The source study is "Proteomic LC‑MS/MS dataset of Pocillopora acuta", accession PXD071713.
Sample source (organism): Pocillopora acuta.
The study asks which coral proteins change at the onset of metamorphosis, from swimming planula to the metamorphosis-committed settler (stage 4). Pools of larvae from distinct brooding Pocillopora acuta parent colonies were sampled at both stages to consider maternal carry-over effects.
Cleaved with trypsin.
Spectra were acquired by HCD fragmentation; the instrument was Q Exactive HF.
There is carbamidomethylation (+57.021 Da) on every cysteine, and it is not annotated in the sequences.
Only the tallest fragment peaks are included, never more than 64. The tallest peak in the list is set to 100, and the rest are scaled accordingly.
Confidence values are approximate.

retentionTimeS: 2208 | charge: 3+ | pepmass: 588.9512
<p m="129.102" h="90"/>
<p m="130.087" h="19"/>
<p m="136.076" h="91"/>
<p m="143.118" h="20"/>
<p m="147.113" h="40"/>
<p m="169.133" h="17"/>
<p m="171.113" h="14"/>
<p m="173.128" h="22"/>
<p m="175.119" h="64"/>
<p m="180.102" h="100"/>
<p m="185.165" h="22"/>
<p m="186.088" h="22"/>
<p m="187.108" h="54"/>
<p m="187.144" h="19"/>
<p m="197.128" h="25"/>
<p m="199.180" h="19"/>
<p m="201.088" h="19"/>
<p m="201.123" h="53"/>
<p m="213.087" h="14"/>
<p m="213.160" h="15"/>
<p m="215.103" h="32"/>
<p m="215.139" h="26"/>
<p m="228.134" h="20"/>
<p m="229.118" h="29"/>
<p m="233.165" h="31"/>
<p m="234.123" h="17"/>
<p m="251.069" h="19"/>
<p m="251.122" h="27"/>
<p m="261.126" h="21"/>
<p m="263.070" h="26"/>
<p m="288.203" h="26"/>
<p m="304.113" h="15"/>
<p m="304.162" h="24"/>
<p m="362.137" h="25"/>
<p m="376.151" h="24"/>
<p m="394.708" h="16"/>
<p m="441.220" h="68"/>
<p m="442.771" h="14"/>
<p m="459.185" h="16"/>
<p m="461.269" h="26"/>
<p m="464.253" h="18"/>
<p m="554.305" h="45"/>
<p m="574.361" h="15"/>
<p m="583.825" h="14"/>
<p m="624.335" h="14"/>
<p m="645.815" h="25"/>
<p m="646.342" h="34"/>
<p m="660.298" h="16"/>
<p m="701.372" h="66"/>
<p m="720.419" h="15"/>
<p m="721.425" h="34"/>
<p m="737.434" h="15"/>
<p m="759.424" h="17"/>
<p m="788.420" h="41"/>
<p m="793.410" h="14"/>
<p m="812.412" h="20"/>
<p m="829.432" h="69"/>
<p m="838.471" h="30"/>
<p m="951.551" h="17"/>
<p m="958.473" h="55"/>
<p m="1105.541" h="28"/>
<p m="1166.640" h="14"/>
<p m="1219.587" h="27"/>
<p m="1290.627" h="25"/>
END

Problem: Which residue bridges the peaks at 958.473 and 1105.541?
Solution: The spacing comes out at 147.068. That corresponds to phenylalanine (F), residue mass 147.068.

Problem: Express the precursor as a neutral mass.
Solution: It is 1763.832 Da, since (m/z − 1.00728) × 3 gives that value.

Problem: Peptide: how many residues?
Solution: The peptide is 14 residues long.

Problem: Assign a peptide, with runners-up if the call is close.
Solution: IM(ox)DVANFEQFLHER - 99%

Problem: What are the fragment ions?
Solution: 175.119 (y1 +R); 304.162 (y2 +E); 441.220 (y3 +H); 554.305 (y4 +L); 701.372 (y5 +F); 829.432 (y6 +Q); 958.473 (y7 +E); 1105.541 (y8 +F); 1219.587 (y9 +N); 1290.627 (y10 +A); 645.815 (y10++); 261.126 (b2 +IM(ox)); 376.151 (b3 +D); 660.298 (b6 +VAN); 812.412 (y6-NH3); 197.128 (b2-CH4SO); 362.137 (internal M(ox)DV)

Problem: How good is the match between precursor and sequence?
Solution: Calculated m/z: 588.9506; error: +0.9 ppm.